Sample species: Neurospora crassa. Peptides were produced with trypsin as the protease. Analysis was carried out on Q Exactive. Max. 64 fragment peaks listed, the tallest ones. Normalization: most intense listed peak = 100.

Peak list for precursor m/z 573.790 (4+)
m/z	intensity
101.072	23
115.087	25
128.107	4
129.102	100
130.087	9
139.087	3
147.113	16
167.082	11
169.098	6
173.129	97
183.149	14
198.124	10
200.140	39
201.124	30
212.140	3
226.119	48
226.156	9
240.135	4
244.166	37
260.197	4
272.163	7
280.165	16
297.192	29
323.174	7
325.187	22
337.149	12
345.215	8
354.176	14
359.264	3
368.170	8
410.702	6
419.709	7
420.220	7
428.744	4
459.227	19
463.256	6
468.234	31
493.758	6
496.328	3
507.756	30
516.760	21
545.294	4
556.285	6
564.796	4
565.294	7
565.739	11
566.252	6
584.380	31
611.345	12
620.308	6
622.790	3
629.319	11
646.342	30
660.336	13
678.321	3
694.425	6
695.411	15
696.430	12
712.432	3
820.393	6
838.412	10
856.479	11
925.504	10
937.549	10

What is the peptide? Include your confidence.
EKEREPS[+79.9663]PPPQPQQPQVIK
How sure: 99%

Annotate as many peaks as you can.
immonium Q = 101.072; y1-H2O+ = 129.102; y1-NH3+ = 130.087; y1+ = 147.113; b2-H2O+ = 240.135; y4++ = 244.166; y2+ = 260.197; PPQ internal = 323.174; PQV internal = 325.187; QPQ internal = 354.176; y3+ = 359.264; b7-H3PO4++ = 419.709; b8-H3PO4++ = 468.234; b9-H3PO4++ = 516.760; b10-H3PO4++ = 565.294; b9++ = 565.739; y5+ = 584.380; b11-H3PO4++ = 629.319; b17+++ = 678.321; y6-NH3+ = 695.411; y6+ = 712.432; b7-H3PO4+ = 838.412; y8+ = 937.549

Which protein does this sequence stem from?
DUF8035 domain-containing protein (NCU00627, Q7SI25), residues 185 to 203.

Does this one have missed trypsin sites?
2 in total, after K2 and R4.

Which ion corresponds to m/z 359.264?
The m/z 359.264 peak is y3+, meaning the last 3 residues (VIK), charge 1+.

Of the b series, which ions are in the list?
b9 and b17.